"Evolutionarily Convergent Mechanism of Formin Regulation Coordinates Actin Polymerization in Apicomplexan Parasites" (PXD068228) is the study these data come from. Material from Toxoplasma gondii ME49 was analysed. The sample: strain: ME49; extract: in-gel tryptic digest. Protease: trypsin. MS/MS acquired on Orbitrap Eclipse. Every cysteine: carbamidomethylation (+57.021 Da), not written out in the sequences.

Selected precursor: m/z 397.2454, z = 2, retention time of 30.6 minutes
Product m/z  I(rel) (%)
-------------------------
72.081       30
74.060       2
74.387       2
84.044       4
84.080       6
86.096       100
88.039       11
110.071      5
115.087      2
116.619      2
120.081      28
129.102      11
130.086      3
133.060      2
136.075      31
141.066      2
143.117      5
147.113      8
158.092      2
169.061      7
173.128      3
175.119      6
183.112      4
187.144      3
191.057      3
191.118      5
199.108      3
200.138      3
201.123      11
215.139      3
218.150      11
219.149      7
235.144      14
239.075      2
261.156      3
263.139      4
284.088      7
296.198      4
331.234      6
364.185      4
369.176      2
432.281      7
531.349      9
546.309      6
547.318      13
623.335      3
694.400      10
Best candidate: VYVTLAK 99%
Calculated mass: 792.4745 Da; Share of listed intensity explained: 64%; Backbone bonds with an ion: 5 of 6; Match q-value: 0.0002; Protein: Transmembrane protein (TGME49_219810, S8G8I6); Position in protein: 590-596; Measured neutral mass: 792.476 Da; Residues the ladder does not order: V1-Y2
Peak assignments: 72.081 -> V immonium, 74.060 -> T immonium, 84.080 -> K-NH3 immonium, 86.096 -> L/I immonium, 129.102 -> y1-H2O+, 130.086 -> y1-NH3+, 136.075 -> Y immonium, 147.113 -> y1+, 187.144 -> int(TL-CO), 200.138 -> y2-H2O+, 201.123 -> y2-NH3+, 215.139 -> int(TL), 218.150 -> y2+, 235.144 -> a2+, 263.139 -> b2+, 331.234 -> y3+, 364.185 -> int(YVT), 432.281 -> y4+, 531.349 -> y5+